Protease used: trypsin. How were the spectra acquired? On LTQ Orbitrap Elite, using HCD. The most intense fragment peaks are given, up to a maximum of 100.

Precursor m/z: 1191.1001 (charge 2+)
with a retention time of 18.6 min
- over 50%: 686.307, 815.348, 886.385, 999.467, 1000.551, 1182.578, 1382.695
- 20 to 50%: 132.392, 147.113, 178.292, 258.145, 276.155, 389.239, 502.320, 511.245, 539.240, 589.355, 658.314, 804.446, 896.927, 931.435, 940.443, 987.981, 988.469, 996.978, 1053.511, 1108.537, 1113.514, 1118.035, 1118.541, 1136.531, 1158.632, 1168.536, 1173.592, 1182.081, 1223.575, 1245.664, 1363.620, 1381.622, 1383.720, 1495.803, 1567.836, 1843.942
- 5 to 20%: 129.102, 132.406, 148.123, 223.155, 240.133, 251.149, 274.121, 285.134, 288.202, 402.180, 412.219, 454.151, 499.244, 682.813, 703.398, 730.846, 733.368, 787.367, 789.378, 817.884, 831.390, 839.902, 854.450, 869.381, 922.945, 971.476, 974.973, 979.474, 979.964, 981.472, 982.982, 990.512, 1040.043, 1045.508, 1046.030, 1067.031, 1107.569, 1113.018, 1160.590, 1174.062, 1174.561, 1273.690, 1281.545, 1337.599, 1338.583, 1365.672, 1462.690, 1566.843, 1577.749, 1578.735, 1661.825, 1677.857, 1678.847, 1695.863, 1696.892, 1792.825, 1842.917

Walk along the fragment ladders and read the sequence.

Precursor: m/z 1191.1001; charge: 2+; neutral mass: 2380.186 Da.

From a start of water plus a proton (19.018), the y ions read from the C-terminal end:
y1 147.113: +128.095 = K
y2 276.155: +129.042 = E
y3 389.239: +113.084 = L/I
y4 502.320: +113.081 = L/I
y5 589.355: +87.035 = S
y6 703.398: +114.043 = N
y7 804.446: +101.048 = T
y? 1158.632: +354.186 = a stretch that the mass alone does not identify
y? 1245.664: +87.032 = S
y? 1495.803: +250.139 = a gap that may be H + L/I (this step gives no order)
y? 1566.843: +71.040 = A
Last y ion to whole peptide (MH+): 814.35 = a stretch that the mass alone does not identify

b ladder, starting at 1.007 for a proton, read from the N-terminus:
b2 274.121: +273.114 = a gap that may be C(+57.02) + L/I, or S + W (this step gives no order)
b3 402.180: +128.059 = Q
b4 539.240: +137.060 = H
b5 686.307: +147.067 = F
b6 815.348: +129.041 = E
b7 886.385: +71.037 = A
b8 999.467: +113.082 = L/I
b9 1136.531: +137.064 = H
b? 1381.622: +245.091 = a gap that may be M + N (this step gives no order)
b? 1577.749: +196.127 = a gap that may be P + V (this step gives no order)
b? 1792.825: +215.076 = a gap that may be N + T, or Q + S (this step gives no order)

Joining the ladders at b 1381.622 and y 1158.632: 158.05 = a gap that may be A + S, or G + T (this step gives no order)

Reading, N- to C-terminus: [gap 273.114]QHFEALHS[gap 158.05][gap 196.127]TNSLLEK (unresolved stretches are given as masses). L = Leu or Ile.

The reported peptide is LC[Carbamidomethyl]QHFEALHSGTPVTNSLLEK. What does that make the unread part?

Gap 273.114 -> LC[Carbamidomethyl] (273.115)
Gap 158.05 -> GT (158.069)
Gap 196.127 -> PV (196.121)
Total: 2380.185 Da calculated, 2380.186 Da from the precursor.

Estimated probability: 0.99
Explained peaks: 147.113 y1, 276.155 y2, 389.239 y3, 502.320 y4, 589.355 y5, 703.398 y6, 804.446 y7, 1158.632 y11, 1245.664 y12, 1495.803 y14, 1566.843 y15, 990.512 y18 2+, 274.121 b2, 402.180 b3, 539.240 b4, 686.307 b5, 815.348 b6, 886.385 b7, 999.467 b8, 1136.531 b9, 1381.622 b12, 1577.749 b14, 789.378 b14 2+, 839.902 b15 2+, 1792.825 b16, 896.927 b16 2+, 940.443 b17 2+, 996.978 b18 2+, 1053.511 b19 2+, 1118.035 b20 2+, 129.102 y1-H2O, 258.145 y2-H2O, 1677.857 y16-H2O, 1678.847 y16-NH3, 1046.030 y19-NH3 2+, 1363.620 b12-H2O, 682.813 b12-NH3 2+, 730.846 b13-H2O 2+, 831.390 b15-NH3 2+, 931.435 b17-H2O 2+, 987.981 b18-H2O 2+, 988.469 b18-NH3 2+, 511.245 a4, 658.314 a5, 971.476 a8, 1108.537 a9, 1182.081 precursor-H2O 2+, 1182.578 precursor-NH3 2+, 223.155 int LH-CO, 251.149 int LH, 285.134 int HF, 412.219 int PVTN, 1118.541 b20 2+ isotope, 1567.836 y15 isotope